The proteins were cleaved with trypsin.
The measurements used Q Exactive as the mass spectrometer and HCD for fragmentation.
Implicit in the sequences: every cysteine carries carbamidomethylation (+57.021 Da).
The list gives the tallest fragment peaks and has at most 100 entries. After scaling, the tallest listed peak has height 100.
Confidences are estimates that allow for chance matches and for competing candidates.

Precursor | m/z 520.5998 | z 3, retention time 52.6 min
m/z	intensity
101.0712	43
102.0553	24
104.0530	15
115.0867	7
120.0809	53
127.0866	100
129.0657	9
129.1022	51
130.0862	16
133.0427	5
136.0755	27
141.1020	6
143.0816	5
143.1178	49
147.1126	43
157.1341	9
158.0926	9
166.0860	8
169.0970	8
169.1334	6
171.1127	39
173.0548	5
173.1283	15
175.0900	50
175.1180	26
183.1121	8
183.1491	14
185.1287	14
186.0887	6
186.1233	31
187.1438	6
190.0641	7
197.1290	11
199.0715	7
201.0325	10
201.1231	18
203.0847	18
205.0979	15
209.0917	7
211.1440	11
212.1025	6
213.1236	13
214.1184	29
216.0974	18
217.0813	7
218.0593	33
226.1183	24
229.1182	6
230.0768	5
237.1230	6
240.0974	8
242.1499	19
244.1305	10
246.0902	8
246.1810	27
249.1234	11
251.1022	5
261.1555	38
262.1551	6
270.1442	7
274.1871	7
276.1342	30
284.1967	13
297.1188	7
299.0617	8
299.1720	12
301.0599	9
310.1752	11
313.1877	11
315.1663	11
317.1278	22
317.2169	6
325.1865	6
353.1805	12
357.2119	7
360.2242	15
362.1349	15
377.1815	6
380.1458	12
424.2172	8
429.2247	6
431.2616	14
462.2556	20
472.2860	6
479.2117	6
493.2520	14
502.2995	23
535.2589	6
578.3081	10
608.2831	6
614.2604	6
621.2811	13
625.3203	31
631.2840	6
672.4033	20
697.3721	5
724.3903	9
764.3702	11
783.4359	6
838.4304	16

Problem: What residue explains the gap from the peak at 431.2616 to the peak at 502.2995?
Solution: The two peaks differ by 71.0379; this matches alanine (A), residue mass 71.0371.

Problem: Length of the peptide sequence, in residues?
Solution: A total of 15 residues.

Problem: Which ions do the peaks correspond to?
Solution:
Imm-Q: 101.0712
Imm-E: 102.0553
y1-H2O: 129.1022
y1-NH3: 130.0862
Imm-C(cam): 133.0427
y1: 147.1126
a2: 190.0641
b2: 218.0593
y2-NH3: 244.1305
y2: 261.1555
b3: 317.1278
y3: 360.2242
y4: 431.2616
y5: 502.2995
b6-NH3: 614.2604
b6: 631.2840
y7: 672.4033
y8-NH3: 783.4359

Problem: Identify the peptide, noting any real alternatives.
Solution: GCVTNVEQGLAAVNK
How sure: 99%